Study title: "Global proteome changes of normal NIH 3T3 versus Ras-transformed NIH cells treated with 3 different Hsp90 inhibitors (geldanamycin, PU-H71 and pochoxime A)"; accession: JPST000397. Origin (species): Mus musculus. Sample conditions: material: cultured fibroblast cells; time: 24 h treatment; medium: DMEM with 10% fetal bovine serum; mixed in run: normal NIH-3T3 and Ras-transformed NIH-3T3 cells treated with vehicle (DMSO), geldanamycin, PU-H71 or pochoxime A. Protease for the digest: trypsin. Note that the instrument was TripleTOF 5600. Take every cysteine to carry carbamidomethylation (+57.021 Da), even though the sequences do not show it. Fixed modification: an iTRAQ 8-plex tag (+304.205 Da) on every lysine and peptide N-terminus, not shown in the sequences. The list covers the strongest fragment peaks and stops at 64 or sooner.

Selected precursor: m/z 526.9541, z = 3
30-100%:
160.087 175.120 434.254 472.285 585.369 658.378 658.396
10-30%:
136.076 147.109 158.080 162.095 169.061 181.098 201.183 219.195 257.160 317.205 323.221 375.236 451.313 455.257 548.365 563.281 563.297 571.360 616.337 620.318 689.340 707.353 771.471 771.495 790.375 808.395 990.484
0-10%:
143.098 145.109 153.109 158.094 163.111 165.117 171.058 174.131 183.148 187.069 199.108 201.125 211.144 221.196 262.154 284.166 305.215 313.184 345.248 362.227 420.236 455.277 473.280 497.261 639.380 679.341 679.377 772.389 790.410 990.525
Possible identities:
1. EEGSTLSVPTVR (confidence 0.90)
PTMs: only the fixed ones
Formula: C60[13C]7H115N18[15N]O24
Intensity explained: 45%
Cleavages seen: 10 of 11
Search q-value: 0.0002
Protein's organism: Mus musculus
Precursor neutral mass: 1577.840 Da
Order not fixed by the main ion series: T10-V11
Assignments: y1-NH3 at 158.094, y1 at 175.120, internal-PT-H2O at 181.098, internal-PT at 199.108, y2-NH3 at 257.160, cleaved tag at 305.215, y3 at 375.236, b1 at 434.254, y4-NH3 at 455.257, y4 at 472.285, b2 at 563.297, y5 at 571.360, b3 at 620.318, y6 at 658.396, b4-H2O at 689.340, b4 at 707.353, y7 at 771.471, b5-H2O at 790.375, b5 at 808.395